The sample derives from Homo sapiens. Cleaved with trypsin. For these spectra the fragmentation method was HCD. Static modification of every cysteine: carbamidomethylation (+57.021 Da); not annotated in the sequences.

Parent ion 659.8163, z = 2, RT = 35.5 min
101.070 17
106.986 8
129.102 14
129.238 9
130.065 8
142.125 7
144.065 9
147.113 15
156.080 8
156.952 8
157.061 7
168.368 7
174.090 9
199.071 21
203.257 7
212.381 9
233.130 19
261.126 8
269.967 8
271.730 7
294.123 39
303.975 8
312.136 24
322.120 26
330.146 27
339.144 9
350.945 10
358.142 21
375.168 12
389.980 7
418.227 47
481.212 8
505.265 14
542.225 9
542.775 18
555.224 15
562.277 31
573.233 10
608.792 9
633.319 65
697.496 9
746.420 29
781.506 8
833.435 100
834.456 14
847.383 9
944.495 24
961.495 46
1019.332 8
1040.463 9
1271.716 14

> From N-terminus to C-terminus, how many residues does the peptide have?
Length: 12 residues.

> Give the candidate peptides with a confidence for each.
(+42.01)-EWQSLAGSPSSK
Confidence: 0.99

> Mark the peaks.
147.113  y1
418.227  y4
505.265  y5
562.277  y6
633.319  y7
833.435  y9
961.495  y10
358.142  b2
573.233  b4
129.102  y1-18
555.224  b4-18
144.065  a1
330.146  a2
101.070  Q immonium

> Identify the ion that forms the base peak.
The peak at m/z 833.435 comes from y9, that is, the last 9 residues (SLAGSPSSK), charge 1+.

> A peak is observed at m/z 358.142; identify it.
The m/z 358.142 peak is b2, meaning the first 2 residues (EW), charge 1+.